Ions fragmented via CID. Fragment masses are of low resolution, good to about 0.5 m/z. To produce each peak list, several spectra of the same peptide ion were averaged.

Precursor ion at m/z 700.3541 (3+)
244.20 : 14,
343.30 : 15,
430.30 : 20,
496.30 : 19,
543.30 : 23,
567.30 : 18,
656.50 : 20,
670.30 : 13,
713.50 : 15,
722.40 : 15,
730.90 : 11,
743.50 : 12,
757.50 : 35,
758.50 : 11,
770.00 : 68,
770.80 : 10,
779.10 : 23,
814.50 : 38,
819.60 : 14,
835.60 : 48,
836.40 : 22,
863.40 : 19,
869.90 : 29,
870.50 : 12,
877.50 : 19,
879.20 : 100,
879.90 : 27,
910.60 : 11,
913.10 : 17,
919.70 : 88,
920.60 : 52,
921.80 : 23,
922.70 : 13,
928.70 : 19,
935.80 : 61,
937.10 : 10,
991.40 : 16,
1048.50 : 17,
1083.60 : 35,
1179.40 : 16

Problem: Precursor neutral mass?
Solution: That works out to 2098.040 Da: (m/z − 1.00728) × 3.

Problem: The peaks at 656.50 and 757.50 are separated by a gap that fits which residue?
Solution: With a residue mass of 101.05, threonine (T) matches the gap of 101.00.

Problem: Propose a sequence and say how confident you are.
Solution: AGQGSYDALGAGMYTLLSVPK, probability 99%

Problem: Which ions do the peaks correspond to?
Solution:
244.20  y(2)
343.30  y(3)
430.30  y(4)
496.30  b(11)^2
543.30  y(5)
656.50  y(6)
713.50  b(15)-H2O^2
722.40  b(15)^2
757.50  y(7)
758.50  y(7)+i
770.00  b(16)-H2O^2
779.10  b(16)^2
835.60  b(17)^2
863.40  b(9)
869.90  b(18)-H2O^2
879.20  b(18)^2
913.10  y(18)-H2O^2
919.70  b(19)-H2O^2
920.60  y(8)
928.70  b(19)^2
991.40  b(11)
1048.50  b(12)
1179.40  b(13)

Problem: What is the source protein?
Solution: Lipopolysaccharide export system permease protein LptG (lptG, P0ADC6), residues 42 to 62.